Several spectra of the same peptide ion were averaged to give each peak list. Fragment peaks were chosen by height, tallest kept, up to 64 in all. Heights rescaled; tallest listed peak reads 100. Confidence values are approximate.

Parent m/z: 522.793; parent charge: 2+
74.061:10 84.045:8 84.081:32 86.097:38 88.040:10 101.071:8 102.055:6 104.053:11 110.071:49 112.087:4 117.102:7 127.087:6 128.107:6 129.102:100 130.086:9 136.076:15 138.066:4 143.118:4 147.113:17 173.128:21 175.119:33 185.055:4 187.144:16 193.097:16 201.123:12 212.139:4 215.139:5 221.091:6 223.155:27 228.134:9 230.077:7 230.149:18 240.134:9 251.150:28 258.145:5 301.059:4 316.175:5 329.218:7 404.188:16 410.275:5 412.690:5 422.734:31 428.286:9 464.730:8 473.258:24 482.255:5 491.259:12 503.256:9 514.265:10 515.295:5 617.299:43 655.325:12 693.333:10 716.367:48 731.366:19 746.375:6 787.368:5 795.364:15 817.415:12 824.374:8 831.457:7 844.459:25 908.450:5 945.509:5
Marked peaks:
74.061 → T immonium
84.081 → K-NH3 immonium
88.040 → D immonium
112.087 → R-NH3 immonium
173.128 → a2
175.119 → y1
201.123 → b2
230.077 → int GGD
329.218 → b3
404.188 → y4
410.275 → b4-H2O
422.734 → y8++
428.286 → b4
473.258 → y9++
503.256 → y5
617.299 → y6
716.367 → y7
844.459 → y8
945.509 → y9
Best hit: VTKVNVGGDR (confidence 0.99)
Elemental formula: C43H77N15O15 | Theoretical neutral mass: 1043.5724 Da | Intensity explained: 37% | Cleavages seen: 7 of 9

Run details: The specimen is from Escherichia coli. Fragment ions were generated by HCD.